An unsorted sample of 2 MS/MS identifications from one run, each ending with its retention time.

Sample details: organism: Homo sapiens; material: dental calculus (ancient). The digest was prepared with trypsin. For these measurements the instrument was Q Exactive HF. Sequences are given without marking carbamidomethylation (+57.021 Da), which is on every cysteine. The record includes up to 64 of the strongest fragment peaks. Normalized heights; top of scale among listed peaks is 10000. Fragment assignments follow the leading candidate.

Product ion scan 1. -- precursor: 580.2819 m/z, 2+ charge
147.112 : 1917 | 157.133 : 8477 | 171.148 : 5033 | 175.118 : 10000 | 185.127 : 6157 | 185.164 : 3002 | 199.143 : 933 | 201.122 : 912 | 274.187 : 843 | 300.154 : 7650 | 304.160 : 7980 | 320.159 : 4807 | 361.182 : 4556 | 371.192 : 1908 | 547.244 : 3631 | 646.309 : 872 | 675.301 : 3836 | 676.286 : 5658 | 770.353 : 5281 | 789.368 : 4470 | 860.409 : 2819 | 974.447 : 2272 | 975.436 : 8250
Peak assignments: 175.118 -> y1 +R, 361.182 -> y3 +AD, 547.244 -> y5 +AN[Deamidated], 676.286 -> y6 +E, 789.368 -> y7 +L, 860.409 -> y8 +A, 975.436 -> y9 +D, 185.127 -> b2 +LA, 300.154 -> b3 +D, 371.192 -> b4 +A, 157.133 -> a2
Assignment: LADALEAN[Deamidated]ADR (confidence 0.98)
tR = 24.6 min

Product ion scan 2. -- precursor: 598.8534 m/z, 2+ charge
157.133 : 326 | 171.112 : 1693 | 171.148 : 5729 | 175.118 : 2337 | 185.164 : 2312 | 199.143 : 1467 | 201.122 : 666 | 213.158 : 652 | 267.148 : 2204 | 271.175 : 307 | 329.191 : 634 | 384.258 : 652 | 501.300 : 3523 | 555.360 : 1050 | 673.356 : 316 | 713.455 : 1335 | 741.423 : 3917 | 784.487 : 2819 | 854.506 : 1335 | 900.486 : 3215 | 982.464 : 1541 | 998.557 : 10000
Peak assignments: 175.118 -> y1 +R, 329.191 -> y3 +GP, 555.360 -> y5 +IL, 741.423 -> y7 +GQ[Deamidated], 854.506 -> y8 +L, 998.557 -> y10 +GS, 199.143 -> b2 +VV, 171.148 -> a2, 171.112 -> int(LG), 201.122 -> int(SL)
Assignment: VVGSLGQ[Deamidated]ILGPR (confidence 0.98)
tR = 55.0 min